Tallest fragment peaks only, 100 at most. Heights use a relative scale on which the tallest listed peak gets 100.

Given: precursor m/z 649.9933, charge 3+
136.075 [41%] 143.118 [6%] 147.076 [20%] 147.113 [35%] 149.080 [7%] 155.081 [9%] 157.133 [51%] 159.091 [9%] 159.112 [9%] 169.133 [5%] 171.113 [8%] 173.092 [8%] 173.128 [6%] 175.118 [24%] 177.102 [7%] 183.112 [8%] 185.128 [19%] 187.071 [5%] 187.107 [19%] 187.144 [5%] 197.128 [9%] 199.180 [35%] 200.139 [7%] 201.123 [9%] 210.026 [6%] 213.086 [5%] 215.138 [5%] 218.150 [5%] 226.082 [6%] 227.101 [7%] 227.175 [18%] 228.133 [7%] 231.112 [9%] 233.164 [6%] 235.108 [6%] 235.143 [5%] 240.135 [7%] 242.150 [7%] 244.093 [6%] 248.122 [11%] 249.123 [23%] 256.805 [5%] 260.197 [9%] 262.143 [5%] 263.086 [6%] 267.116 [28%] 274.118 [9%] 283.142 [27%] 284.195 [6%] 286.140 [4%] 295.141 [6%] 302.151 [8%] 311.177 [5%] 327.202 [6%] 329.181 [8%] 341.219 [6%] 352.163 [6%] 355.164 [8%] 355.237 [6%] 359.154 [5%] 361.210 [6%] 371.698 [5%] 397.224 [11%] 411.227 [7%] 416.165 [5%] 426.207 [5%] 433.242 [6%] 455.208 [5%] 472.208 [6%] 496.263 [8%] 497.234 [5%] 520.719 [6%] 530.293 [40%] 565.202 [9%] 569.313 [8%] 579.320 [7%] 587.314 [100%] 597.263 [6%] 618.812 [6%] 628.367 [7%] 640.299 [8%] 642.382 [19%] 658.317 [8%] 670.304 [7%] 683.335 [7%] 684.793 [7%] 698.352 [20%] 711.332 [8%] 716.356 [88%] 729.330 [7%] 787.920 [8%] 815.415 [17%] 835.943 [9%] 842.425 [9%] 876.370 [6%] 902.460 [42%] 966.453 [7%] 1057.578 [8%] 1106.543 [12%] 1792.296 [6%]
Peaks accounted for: [(147.113, "y1"), (218.150, "y2"), (433.242, "y4"), (530.293, "y5"), (587.314, "y6"), (716.356, "y7"), (815.415, "y8"), (902.460, "y9"), (1106.543, "y11"), (185.128, "b2"), (242.150, "b3"), (472.208, "b5"), (842.425, "b9"), (200.139, "y2-H2O"), (201.123, "y2-NH3"), (329.181, "y3-NH3"), (698.352, "y7-H2O"), (711.332, "b8-H2O"), (157.133, "a2"), (143.118, "IG-CO internal"), (155.081, "GP internal"), (159.112, "SV-CO internal"), (171.113, "IG internal"), (187.071, "EG internal"), (187.107, "SV internal"), (187.144, "TL-CO internal"), (197.128, "TL-H2O internal"), (215.138, "TL internal"), (235.108, "FS internal"), (286.140, "IGD internal")]
Call: AIGDDVGTLGFSVEGPSQAK (99%)
Chemical formula: C84H134N22O31
Explained intensity: 47%
Bonds covered: 12 of 19
Measured neutral mass: 1946.958 Da

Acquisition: The material is from Homo sapiens. Sample details: material: saphenous vein tissue; clinical group: varicose vein; extract: 4 M guanidine hydrochloride extract. Acquired with HCD fragmentation.